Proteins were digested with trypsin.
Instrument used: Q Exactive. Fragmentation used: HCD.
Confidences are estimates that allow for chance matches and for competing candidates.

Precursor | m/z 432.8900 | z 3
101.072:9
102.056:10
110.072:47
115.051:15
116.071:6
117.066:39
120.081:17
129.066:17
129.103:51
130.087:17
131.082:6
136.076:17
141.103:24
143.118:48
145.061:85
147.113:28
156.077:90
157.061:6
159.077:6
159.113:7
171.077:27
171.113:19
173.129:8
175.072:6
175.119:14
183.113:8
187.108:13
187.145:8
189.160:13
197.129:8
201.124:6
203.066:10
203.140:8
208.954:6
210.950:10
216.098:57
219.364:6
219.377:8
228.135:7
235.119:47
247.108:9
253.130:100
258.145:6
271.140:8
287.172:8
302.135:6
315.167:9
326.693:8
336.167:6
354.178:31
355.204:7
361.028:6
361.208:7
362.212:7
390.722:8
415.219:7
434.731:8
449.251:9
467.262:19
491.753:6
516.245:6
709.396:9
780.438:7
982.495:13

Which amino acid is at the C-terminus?
That is histidine (H).

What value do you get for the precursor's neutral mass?
1295.648 Da, calculated as (m/z − 1.00728) × 3.

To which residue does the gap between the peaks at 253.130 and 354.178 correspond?
The separation is 101.048, consistent with threonine (T) at residue mass 101.048.

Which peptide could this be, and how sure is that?
SGAVSDAK(gg)ITPH [0.99]

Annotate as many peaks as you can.
y2 253.13
y1 156.08
b2 145.06
b3 216.10
AV-CO internal 143.12
Imm-H 110.07
y2-H2O 235.12
a2 117.07
y3 354.18
y4 467.26
AV internal 171.11
GA internal 129.07
y8 982.50
VS internal 187.11
SD internal 203.07
b4 315.17
y4-H2O 449.25
GA-CO internal 101.07
y5 709.40
a4 287.17
y6 2+ 390.72
VS-CO internal 159.11
GAV internal 228.14
y6 780.44
y5 2+ 355.20
y8 2+ 491.75
AVS internal 258.15
VSD internal 302.14
SD-CO internal 175.07
SDAK(gg) internal 516.25
y3-H2O 336.17

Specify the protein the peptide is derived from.
Transformation/transcription domain-associated protein (TRRAP, Q9Y4A5), residues 3355 to 3366.

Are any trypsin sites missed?
No.